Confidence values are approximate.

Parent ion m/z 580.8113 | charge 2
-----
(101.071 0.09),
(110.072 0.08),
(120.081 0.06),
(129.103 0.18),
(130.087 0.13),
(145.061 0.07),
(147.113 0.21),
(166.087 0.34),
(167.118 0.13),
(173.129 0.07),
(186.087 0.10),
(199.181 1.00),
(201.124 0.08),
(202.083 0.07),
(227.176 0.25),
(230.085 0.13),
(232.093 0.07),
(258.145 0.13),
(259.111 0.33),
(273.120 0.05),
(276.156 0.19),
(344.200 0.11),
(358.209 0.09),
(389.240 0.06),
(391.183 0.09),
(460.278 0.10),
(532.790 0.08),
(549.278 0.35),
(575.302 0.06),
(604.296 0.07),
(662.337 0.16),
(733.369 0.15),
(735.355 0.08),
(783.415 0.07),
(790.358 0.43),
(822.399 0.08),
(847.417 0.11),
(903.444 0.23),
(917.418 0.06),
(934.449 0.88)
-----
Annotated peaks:
147.113	y1
276.156	y2
389.240	y3
460.278	y4
575.302	y5
662.337	y6
733.369	y7
847.417	y8
934.449	y9
227.176	b2
129.103	y1-H2O
130.087	y1-NH3
258.145	y2-H2O
917.418	y9-NH3
199.181	a2
173.129	internal IS-CO
186.087	internal NA
201.124	internal IS
202.083	internal SN
273.120	internal SNA
Candidate: LISNASDALEK
Assignment confidence: near certain
Formula: C49H85N13O19
Explained intensity: 58%
Backbone bonds with an ion: 9 of 10
Source protein: Heat shock protein 75 kDa, mitochondrial (TRAP1, Q12931)
Location: 116-126
Precursor neutral mass: 1159.608 Da

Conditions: Sampled organism(s): Homo sapiens. The sample: method: Q Exactive, LC-MS/MS. The peptide ions were fragmented by HCD.